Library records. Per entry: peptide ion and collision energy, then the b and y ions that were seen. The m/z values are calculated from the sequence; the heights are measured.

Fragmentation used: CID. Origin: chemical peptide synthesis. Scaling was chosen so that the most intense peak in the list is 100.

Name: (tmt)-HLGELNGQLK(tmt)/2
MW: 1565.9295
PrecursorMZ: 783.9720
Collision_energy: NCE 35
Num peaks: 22
367.229 65 b1+
376.276 49 y1+
447.256 1 b6++
475.766 5 b7++
480.313 41 b2+
489.360 24 y2+
537.335 12 b3+
539.796 2 b8++
596.338 1 b9++
600.861 4 y9++
617.418 9 y3+
666.377 64 b4+
674.440 36 y4+
788.483 9 y5+
893.504 22 b6+
901.567 48 y6+
950.526 7 b7+
1030.609 15 y7+
1078.584 28 b8+
1087.631 100 y8+
1191.668 25 b9+
1200.715 61 y9+

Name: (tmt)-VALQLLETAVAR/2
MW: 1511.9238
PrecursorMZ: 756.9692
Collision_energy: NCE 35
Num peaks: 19
246.156 2 y2+
329.239 41 b1+
345.224 2 y3+
400.276 45 b2+
416.262 5 y4+
513.360 38 b3+
517.309 45 y5+
641.418 100 b4+
646.352 17 y6+
867.586 34 b6+
872.520 40 y8+
996.629 39 b7+
1000.579 46 y9+
1097.677 11 b8+
1113.663 43 y10+
1168.714 7 b9+
1184.700 96 y11+
1267.782 10 b10+
1338.819 9 b11+

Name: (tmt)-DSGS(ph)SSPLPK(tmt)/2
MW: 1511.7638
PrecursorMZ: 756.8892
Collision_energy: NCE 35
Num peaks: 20
345.197 15 b1+
376.276 12 y1+
385.752 1 y5++
432.229 4 b2+
473.328 100 y2+
489.251 4 b3+
541.278 1 y8++
584.794 1 y9++
586.413 6 y3+
656.249 5 b4+
683.465 63 y4+
743.281 2 b5+
770.497 13 y5+
830.313 10 b6+
857.529 46 y6+
927.366 3 b7+
1024.528 3 y7+
1040.450 33 b8+
1137.503 3 b9+
1168.581 9 y9+

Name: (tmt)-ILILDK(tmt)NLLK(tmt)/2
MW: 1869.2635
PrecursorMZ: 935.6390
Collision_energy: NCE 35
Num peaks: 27
343.254 30 b1+
376.276 44 y1+
456.338 41 b2+
489.360 23 y2+
537.376 100 y5++
569.422 33 b3+
577.899 7 b6++
594.889 9 y6++
602.444 12 y3+
634.921 7 b7++
651.431 8 y7++
682.506 23 b4+
691.463 25 b8++
707.974 13 y8++
716.487 23 y4+
748.005 22 b9++
764.516 39 y9++
797.533 83 b5+
1073.745 85 y5+
1154.791 12 b6+
1188.772 34 y6+
1268.834 15 b7+
1301.856 40 y7+
1381.918 16 b8+
1414.940 14 y8+
1495.002 32 b9+
1528.024 24 y9+

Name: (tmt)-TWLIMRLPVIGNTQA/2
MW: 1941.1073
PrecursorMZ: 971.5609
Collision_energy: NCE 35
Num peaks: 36
319.161 2 y3+
331.218 8 b1+
490.226 3 y5+
517.297 20 b2+
572.349 4 b7++
600.332 1 y11++
603.310 14 y6+
620.875 7 b8++
630.381 32 b3+
656.874 13 y12++
670.410 37 b9++
702.378 2 y7+
713.416 12 y13++
726.952 47 b10++
743.465 48 b4+
755.462 11 b11++
799.431 37 y8+
806.456 3 y14++
812.484 50 b12++
863.008 48 b13++
874.506 22 b5+
912.515 37 y9+
927.037 100 b14++
1030.607 39 b6+
1068.616 30 y10+
1143.691 61 b7+
1199.656 43 y11+
1240.744 3 b8+
1312.741 38 y12+
1339.812 37 b9+
1425.825 23 y13+
1452.896 44 b10+
1509.918 10 b11+
1611.904 20 y14+
1623.961 7 b12+
1725.008 5 b13+

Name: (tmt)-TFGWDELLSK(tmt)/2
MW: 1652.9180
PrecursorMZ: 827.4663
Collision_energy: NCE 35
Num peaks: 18
331.218 20 b1+
376.276 21 y1+
463.308 55 y2+
478.286 17 b2+
535.308 24 b3+
576.392 38 y3+
662.361 2 y9++
689.476 48 y4+
721.387 25 b4+
836.414 100 b5+
933.545 50 y6+
965.457 55 b6+
1078.541 43 b7+
1119.625 18 y7+
1176.646 41 y8+
1191.625 45 b8+
1278.657 14 b9+
1323.715 43 y9+

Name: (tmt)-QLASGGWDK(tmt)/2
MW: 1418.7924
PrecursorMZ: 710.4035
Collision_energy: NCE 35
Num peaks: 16
358.229 40 b1+
376.276 73 y1+
471.313 38 b2+
491.303 9 y2+
542.350 35 b3+
629.382 20 b4+
677.382 25 y3+
686.403 10 b5+
734.403 9 y4+
743.425 11 b6+
791.425 32 y5+
878.457 47 y6+
929.504 9 b7+
949.494 52 y7+
1044.531 100 b8+
1062.578 56 y8+

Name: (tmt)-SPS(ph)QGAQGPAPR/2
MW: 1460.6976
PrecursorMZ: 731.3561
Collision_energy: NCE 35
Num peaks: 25
272.172 20 y2+
317.202 80 b1+
343.209 12 y3+
377.204 2 y8++
414.255 27 b2+
440.262 27 y4+
441.233 3 y9++
497.283 69 y5+
524.732 11 y10++
573.259 10 y11++
581.253 10 b3+
625.342 46 y6+
696.379 40 y7+
709.312 44 b4+
753.400 47 y8+
766.333 11 b5+
837.371 20 b6+
881.459 100 y9+
965.429 31 b7+
1022.451 9 b8+
1048.457 84 y10+
1119.503 6 b9+
1145.510 60 y11+
1190.540 32 b10+
1287.593 6 b11+

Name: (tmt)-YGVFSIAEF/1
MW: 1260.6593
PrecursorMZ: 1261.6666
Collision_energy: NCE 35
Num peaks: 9
393.234 15 b1+
450.255 31 b2+
549.323 72 b3+
696.392 65 b4+
783.424 100 b5+
869.440 65 y8+
896.508 76 b6+
967.545 78 b7+
1096.588 78 b8+

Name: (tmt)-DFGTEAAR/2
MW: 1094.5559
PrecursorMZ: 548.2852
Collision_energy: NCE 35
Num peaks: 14
175.119 21 y1+
246.156 2 y2+
302.656 2 y6++
317.193 50 y3+
345.197 48 b1+
376.190 2 y7++
446.236 4 y4+
492.266 15 b2+
604.305 22 y6+
650.335 17 b4+
751.373 94 y7+
779.377 100 b5+
850.414 53 b6+
921.452 55 b7+

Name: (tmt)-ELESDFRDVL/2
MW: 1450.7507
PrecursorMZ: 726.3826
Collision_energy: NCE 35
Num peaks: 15
359.213 5 b1+
472.297 4 b2+
490.738 1 y8++
502.298 2 y4+
553.788 7 b7++
601.339 10 b3+
611.301 37 b8++
649.367 94 y5+
660.835 28 b9++
688.371 4 b4+
803.398 100 b5+
851.426 5 y7+
950.467 3 b6+
980.468 3 y8+
1093.552 4 y9+

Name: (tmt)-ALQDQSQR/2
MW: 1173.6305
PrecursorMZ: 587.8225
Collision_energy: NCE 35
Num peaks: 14
175.119 3 y1+
301.207 9 b1+
303.178 2 y2+
390.210 1 y3+
414.291 7 b2+
518.268 92 y4+
542.350 10 b3+
633.295 4 y5+
657.377 100 b4+
761.354 8 y6+
785.435 9 b5+
872.468 9 b6+
874.438 14 y7+
1000.526 10 b7+

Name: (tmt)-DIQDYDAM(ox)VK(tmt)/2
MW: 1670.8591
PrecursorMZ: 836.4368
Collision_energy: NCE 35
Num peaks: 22
345.197 21 b1+
376.276 70 y1+
458.281 14 b2+
475.344 16 y2+
486.257 1 y6++
543.771 4 y7++
586.340 16 b3+
607.800 8 y8++
622.380 8 y3+
664.342 3 y9++
693.417 57 y4+
701.367 92 b4+
808.444 53 y5+
864.430 11 b5+
971.507 39 y6+
979.457 100 b6+
1050.494 15 b7+
1086.534 12 y7+
1197.530 13 b8+
1214.592 11 y8+
1296.598 30 b9+
1327.677 11 y9+

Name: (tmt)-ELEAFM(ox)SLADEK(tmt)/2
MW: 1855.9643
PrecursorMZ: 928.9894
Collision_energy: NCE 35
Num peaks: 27
359.213 23 b1+
376.276 52 y1+
472.297 21 b2+
505.318 100 y2+
519.771 2 y7++
593.305 2 y8++
601.339 64 b3+
620.345 22 y3+
628.823 5 y9++
672.377 42 b4+
691.382 41 y4+
693.345 2 y10++
749.887 4 y11++
804.466 20 y5+
819.445 52 b5+
891.498 51 y6+
966.480 19 b6+
1038.534 15 y7+
1053.512 11 b7+
1166.596 11 b8+
1185.602 18 y8+
1237.634 12 b9+
1256.639 26 y9+
1352.661 52 b10+
1385.682 12 y10+
1481.703 15 b11+
1498.766 10 y11+